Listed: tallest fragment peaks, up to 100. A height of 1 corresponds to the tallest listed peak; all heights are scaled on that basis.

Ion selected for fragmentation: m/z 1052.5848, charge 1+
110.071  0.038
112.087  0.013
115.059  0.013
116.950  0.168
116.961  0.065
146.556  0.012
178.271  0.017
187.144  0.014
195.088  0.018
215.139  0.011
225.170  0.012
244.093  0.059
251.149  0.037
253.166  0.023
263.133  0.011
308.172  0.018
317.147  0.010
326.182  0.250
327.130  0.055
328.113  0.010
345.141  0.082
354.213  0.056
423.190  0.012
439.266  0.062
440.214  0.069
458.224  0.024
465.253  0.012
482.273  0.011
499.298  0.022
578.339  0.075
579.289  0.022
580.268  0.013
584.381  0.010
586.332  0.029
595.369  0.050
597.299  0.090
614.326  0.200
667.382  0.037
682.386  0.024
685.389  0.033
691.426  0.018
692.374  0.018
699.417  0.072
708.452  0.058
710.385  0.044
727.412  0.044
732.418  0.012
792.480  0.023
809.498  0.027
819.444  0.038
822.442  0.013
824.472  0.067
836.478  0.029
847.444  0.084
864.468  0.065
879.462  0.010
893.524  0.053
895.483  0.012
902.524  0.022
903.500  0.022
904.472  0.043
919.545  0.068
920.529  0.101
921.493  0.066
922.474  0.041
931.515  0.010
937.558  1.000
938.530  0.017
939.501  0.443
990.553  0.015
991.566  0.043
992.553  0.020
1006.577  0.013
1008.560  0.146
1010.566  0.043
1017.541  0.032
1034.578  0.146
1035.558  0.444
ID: DQTIRIHGL
Certainty: near certain
Modifications: none
Calculated monoisotopic mass: 1051.5774 Da
Precursor mass error: +0.1 ppm
Bond coverage: 8 of 8
Protein's organism: Homo sapiens
Precursor neutral mass: 1051.578 Da
Order taken from the database: none
Ions assigned: [(110.071, "imm(H)"), (112.087, "imm(R-17)"), (187.144, "internal TI-28"), (195.088, "internal HG"), (215.139, "internal TI"), (244.093, "b2"), (251.149, "internal IH"), (308.172, "y3-18"), (317.147, "a3"), (326.182, "y3"), (345.141, "b3"), (439.266, "y4"), (440.214, "b4-18"), (458.224, "b4"), (499.298, "internal QTIR"), (578.339, "y5-17"), (586.332, "a5"), (595.369, "y5"), (597.299, "b5-17"), (614.326, "b5"), (691.426, "y6-17"), (699.417, "a6"), (708.452, "y6"), (710.385, "b6-17"), (727.412, "b6"), (792.480, "y7-17"), (809.498, "y7"), (836.478, "a7"), (847.444, "b7-17"), (864.468, "b7"), (904.472, "b8-17"), (919.545, "y8-18"), (920.529, "y8-17"), (921.493, "b8"), (937.558, "y8"), (1034.578, "precursor-18"), (1035.558, "precursor-17")]

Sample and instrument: Taxon: Homo sapiens. Experimental condition: clinical group: acute myeloid leukemia; extract: HLA-bound peptides (immunoprecipitation). No protease digestion was performed before the peptides were measured. Fragmentation = HCD.